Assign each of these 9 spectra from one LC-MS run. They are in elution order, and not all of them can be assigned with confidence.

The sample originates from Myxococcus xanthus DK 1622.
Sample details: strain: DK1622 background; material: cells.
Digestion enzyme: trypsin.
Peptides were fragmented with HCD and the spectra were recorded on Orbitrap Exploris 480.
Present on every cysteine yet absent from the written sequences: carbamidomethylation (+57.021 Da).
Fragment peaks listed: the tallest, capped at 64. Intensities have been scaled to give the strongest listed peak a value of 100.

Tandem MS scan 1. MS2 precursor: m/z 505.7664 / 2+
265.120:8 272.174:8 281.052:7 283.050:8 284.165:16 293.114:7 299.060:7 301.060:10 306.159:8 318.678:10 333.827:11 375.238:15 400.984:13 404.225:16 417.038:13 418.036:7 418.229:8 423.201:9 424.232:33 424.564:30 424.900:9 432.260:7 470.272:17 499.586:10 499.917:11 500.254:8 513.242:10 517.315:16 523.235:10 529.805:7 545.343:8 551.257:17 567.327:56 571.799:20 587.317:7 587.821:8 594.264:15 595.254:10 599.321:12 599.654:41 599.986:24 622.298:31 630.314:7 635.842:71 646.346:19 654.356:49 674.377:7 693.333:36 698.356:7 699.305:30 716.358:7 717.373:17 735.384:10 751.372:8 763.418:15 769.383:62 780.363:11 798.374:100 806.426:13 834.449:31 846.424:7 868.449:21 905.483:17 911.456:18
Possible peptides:
1. VLVGEHGAAAS: toss-up, 50%
2. VIVGEHGAAAS: toss-up, 50%
The I/L forms fit the peaks equally well.
Peaks accounted for (first sequence): y9+ at 798.374, b9+ at 834.449, y8+ at 699.305, y10+ at 911.456, b10+ at 905.483, b8+ at 763.418, y9-H2O+ at 780.363, y6+ at 513.242, internal VGEH at 423.201

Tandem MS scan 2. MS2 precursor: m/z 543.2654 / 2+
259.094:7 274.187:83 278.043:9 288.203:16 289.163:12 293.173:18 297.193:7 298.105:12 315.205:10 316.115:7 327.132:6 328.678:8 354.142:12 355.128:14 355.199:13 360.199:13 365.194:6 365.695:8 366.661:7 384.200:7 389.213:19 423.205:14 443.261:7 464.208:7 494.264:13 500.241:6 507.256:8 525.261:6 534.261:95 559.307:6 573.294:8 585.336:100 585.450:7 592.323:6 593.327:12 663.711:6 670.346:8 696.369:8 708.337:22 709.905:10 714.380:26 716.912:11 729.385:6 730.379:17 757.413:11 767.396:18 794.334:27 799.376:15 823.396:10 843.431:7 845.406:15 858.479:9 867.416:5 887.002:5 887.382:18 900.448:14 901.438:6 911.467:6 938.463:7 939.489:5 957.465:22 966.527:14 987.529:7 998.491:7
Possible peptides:
1. QGGEEPVDVR: near certain, 99%
Peaks accounted for: y5+ at 585.336, parent-H2O++ at 534.261, y2+ at 274.187, b8-H2O+ at 794.334, y6+ at 714.380, y9+ at 957.465, y3+ at 389.213, y5++ at 293.173, b4-NH3+ at 355.128, y8+ at 900.448, b4-H2O+ at 354.142, internal GEE-H2O at 298.105, y6-H2O+ at 696.369, internal GEE at 316.115, internal EE at 259.094, y7+ at 843.431

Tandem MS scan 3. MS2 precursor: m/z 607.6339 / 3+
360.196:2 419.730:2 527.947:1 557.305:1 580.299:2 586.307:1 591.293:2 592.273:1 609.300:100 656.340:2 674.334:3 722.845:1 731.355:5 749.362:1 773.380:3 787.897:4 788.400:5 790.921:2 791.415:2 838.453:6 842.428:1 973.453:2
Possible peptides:
1. M[+15.9949]VINMGPSHPATHGTVR: very likely, 90%
Peaks accounted for: y8+ at 838.453, y15++ 13C at 788.400, y14++ at 731.355, y15++ at 787.897, y13++ at 674.334, b3+ at 360.196, y8++ at 419.730, y11++ at 580.299, y14-NH3++ at 722.845

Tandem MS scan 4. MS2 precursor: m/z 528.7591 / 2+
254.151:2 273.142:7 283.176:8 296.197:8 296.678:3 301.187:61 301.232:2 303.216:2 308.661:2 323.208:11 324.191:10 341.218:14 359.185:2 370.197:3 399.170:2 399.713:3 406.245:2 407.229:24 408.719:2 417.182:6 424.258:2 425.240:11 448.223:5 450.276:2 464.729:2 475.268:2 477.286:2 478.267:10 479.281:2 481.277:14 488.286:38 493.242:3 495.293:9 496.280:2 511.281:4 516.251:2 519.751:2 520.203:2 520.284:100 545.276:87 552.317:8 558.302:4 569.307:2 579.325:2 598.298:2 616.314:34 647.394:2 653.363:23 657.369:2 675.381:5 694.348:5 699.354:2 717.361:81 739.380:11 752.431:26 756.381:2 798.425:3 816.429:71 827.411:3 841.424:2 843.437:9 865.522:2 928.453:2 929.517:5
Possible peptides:
1. AGSFDFEKR: very likely, 90%
Peaks accounted for: y5+ at 694.348, y8++ at 493.242, y4+ at 579.325, y7++ at 464.729, y2+ at 303.216, y7+ at 928.453, y6+ at 841.424, parent-H2O++ at 519.751
Probable second peptide in the scan: QLVTAPM[+15.9949]PGK, 2+, precursor 529.29. Ions: y3+ at 301.187, b3+ at 341.218, y4+ at 448.223, y5+ at 545.276, y6+ at 616.314, y7+ at 717.361, y8+ at 816.429, y9+ at 929.517

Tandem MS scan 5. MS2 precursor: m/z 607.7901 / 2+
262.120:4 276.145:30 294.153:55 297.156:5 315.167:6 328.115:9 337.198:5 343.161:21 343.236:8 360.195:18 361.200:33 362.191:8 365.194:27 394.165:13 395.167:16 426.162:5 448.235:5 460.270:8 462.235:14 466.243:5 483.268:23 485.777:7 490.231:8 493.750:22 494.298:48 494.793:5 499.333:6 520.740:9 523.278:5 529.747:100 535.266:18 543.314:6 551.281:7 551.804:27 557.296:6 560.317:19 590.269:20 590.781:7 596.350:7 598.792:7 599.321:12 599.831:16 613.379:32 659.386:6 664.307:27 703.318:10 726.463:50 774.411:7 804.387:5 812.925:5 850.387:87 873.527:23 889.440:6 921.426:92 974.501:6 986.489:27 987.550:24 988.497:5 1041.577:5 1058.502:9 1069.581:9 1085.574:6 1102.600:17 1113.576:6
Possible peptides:
1. GVHAWESCLR: near certain, 99%
Peaks accounted for: y8++ at 529.747, y7+ at 921.426, y6+ at 850.387, b3+ at 294.153, b5++ at 276.145, y5+ at 664.307, b4+ at 365.194, y4+ at 535.266, y8+ at 1058.502, b9++ at 520.740, parent-H2O++ at 598.792, b5+ at 551.281, a4+ at 337.198, a5+ at 523.278, y3+ at 448.235
Probable second peptide in the scan: LDNFINRPVK, 2+, precursor 608.35. Ions: b3+ at 343.161, y3+ at 343.236, b4+ at 490.231, y4+ at 499.333, y5+ at 613.379, y6+ at 726.463, y7+ at 873.527, b9+ at 1069.581, y9+ at 1102.600

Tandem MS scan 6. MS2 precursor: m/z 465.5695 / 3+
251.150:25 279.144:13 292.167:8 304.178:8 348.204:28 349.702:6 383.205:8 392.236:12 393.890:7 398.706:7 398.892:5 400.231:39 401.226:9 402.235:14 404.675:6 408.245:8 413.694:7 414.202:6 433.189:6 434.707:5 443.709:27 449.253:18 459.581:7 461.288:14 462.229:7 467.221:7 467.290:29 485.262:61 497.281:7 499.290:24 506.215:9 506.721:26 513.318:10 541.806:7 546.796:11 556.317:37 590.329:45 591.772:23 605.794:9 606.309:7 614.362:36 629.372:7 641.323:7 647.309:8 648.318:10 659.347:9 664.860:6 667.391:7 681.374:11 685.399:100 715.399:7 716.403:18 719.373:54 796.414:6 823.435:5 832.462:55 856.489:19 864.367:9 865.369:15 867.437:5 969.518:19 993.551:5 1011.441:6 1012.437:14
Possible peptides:
1. LADEVAHALNADR: very likely, 90%
Peaks accounted for: y11++ at 605.794, y6+ at 659.347, y12++ at 641.323, y7++ at 398.706, y7+ at 796.414, y8+ at 867.437

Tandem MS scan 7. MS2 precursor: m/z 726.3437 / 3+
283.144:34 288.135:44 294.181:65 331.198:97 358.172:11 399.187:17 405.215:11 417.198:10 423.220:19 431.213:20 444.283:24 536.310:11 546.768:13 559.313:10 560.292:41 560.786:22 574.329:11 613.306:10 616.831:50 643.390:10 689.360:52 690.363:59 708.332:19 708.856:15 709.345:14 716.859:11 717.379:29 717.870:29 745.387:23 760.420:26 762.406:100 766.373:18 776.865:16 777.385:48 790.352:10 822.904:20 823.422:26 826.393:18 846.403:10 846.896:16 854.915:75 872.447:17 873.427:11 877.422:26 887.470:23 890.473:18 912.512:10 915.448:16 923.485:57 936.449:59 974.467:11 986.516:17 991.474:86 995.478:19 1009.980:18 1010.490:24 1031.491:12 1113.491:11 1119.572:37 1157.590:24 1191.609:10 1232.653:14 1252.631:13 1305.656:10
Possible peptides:
1. ASFYGVENGKDTYWDIPSK: near certain, 99%
Peaks accounted for: y3+ at 331.198, y8-H2O+ at 991.474, y15++ at 854.915, y16++ at 936.449, b3-H2O+ at 288.135, y17++ 13C at 1010.490, y4+ at 444.283, y6+ at 745.387, y14++ at 826.393, y17++ at 1009.980, y13++ at 776.865, y10+ at 1252.631, y15-NH3++ at 846.403, y5+ at 559.313

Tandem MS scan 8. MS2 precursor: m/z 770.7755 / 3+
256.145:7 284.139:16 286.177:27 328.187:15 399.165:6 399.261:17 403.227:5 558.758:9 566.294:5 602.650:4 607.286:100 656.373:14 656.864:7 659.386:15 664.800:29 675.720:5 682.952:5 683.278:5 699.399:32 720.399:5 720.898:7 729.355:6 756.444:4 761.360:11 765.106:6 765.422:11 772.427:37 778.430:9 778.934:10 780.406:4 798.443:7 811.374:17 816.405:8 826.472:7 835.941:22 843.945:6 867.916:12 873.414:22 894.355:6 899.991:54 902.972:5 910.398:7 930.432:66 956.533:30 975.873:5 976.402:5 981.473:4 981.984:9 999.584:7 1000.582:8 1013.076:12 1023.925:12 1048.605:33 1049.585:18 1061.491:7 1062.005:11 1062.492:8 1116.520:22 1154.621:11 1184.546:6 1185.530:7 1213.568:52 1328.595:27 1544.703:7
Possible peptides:
1. TIALIKDAVRDDQVIGVVTQR: very likely, 90%
Peaks accounted for: y16++ at 899.991, y19++ at 1048.605, y19+++ at 699.399, y17++ at 956.533, b3+ at 286.177, y15++ at 835.941, b4+ at 399.261, y6+ at 659.386, b12++ at 656.373, y18++ at 1013.076, y14++ 13C at 778.934, y14++ at 778.430, y9+ 13C at 1000.582, b15++ at 826.472, y9+ at 999.584, b13++ 13C at 720.898, parent-NH3+++ at 765.106, b13++ at 720.399, y18+++ at 675.720
Probable second peptide in the scan: VIDPWGGSYYVER, 2+, precursor 770.88. Ions: b3+ at 328.187, y3+ at 403.227, y4+ at 566.294, y5+ at 729.355, y7+ at 873.414, y8+ at 930.432, y10+ at 1213.568, y11+ at 1328.595

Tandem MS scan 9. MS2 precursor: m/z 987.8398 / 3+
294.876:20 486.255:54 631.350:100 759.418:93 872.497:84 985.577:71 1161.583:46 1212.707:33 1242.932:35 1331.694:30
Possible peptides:
1. VSDALVEYETLDAEDVNILLQGGQLTR: toss-up, 60%
Peaks accounted for: y6+ at 631.350, y7+ at 759.418, y8+ at 872.497, y9+ at 985.577, b5+ at 486.255, y11+ at 1212.707